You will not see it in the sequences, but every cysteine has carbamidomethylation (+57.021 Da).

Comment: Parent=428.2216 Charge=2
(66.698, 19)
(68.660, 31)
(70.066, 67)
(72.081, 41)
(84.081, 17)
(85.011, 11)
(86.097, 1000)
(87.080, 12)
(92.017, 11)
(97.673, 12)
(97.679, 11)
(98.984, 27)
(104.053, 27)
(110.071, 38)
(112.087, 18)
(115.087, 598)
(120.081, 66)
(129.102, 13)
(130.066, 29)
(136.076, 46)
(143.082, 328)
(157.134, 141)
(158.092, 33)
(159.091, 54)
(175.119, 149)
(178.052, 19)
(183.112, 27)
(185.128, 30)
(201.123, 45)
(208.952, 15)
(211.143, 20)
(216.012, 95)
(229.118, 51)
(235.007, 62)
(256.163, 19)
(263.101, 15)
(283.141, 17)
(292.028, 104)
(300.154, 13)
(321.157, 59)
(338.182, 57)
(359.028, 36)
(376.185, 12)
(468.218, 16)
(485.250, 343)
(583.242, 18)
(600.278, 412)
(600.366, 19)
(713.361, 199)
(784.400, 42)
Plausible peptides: {"AALDFYR": "99%"}
Mods: none
Chemical formula: C40H58N10O11
Calculated monoisotopic mass: 854.4287 Da
Precursor error: -0.0 ppm
Share of listed intensity explained: 81%
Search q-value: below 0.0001
Source protein: Uncharacterized protein (LtaPh_0301400, A0A640KCN9)
Position in protein: 199-205
Protein's organism: Leishmania tarentolae
Observed mass: 854.429 Da
Residues whose order the peaks leave open: none
Peak identities: 86.097: Imm-L/I, 112.087: Imm-R-NH3, 115.087: a(2)+, 120.081: Imm-F, 136.076: Imm-Y, 143.082: b(2)+, 157.134: internal-AL-CO, 158.092: y(1)-NH3+, 175.119: y(1)+, 185.128: internal-AL, 201.123: internal-LD-CO, 229.118: internal-LD, 256.163: b(3)+, 263.101: internal-DF, 300.154: internal-ALD, 321.157: y(2)-NH3+, 338.182: y(2)+, 376.185: internal-LDF, 485.250: y(3)+, 600.278: y(4)+, 713.361: y(5)+, 784.400: y(6)+

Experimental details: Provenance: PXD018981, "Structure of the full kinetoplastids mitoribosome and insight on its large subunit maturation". Species in the dataset: Leishmania tarentolae and Trypanosoma cruzi cruzi. Enzyme used for proteolysis: trypsin. For these measurements the instrument was Q Exactive and fragmentation was done by HCD.